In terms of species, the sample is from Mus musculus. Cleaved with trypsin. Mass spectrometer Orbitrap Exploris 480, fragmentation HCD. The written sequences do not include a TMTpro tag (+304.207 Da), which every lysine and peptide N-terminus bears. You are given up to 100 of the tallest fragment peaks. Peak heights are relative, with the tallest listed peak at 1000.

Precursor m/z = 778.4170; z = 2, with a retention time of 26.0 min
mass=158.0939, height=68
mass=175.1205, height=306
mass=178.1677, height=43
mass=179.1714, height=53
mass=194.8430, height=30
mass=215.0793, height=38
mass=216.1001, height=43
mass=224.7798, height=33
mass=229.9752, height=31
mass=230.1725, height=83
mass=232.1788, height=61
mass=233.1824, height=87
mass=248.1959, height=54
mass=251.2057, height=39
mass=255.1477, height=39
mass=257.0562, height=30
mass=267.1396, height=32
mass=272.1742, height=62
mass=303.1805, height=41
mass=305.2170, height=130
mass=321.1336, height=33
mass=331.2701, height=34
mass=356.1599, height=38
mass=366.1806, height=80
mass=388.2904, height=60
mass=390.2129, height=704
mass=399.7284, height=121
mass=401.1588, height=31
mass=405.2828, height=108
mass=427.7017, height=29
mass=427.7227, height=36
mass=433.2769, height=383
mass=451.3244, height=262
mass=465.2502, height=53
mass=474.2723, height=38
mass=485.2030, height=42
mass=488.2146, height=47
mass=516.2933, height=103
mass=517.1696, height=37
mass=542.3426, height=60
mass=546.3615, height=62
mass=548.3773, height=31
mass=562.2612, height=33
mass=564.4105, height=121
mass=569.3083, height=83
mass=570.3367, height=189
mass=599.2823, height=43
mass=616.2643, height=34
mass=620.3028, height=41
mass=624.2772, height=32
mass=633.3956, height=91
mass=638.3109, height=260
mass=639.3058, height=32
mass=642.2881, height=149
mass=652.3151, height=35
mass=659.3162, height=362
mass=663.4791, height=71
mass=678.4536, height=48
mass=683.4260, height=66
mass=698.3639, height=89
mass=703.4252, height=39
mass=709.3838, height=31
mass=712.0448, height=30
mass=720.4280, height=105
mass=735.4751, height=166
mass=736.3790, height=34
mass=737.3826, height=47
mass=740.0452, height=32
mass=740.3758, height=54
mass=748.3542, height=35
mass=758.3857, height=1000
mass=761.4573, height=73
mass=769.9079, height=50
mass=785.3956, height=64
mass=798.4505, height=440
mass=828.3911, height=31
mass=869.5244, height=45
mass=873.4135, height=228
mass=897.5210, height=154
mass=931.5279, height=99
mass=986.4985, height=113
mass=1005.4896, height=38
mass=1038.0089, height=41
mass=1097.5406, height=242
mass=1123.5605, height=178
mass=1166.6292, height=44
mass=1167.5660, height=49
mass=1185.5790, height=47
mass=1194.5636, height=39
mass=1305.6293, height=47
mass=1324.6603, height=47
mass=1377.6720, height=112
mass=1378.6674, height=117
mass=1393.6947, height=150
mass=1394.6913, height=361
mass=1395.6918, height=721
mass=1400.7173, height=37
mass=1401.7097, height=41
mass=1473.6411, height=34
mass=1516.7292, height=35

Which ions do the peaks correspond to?
175.1205 y1
303.1805 y2
390.2129 y3
562.2612 y5
659.3162 y6
758.3857 y7
873.4135 y8
986.4985 y9
1123.5605 y10
433.2769 b1
570.3367 b2
683.4260 b3
798.4505 b4
897.5210 b5
1166.6292 b8
158.0939 y1-NH3
488.2146 y4-NH3
642.2881 y6-NH3
740.3758 y7-H2O
405.2828 a1
542.3426 a2
869.5244 a5
769.9079 precursor-NH3^2+
216.1001 int. SQ
366.1806 int. HLD
465.2502 int. HLDV
485.2030 int. PGDSQ
305.2170 intact tag

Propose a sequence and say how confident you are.
* QHLDVPGDSQR 99%

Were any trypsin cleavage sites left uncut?
Zero.

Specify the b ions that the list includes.
b1, b2, b3, b4, b5 and b8.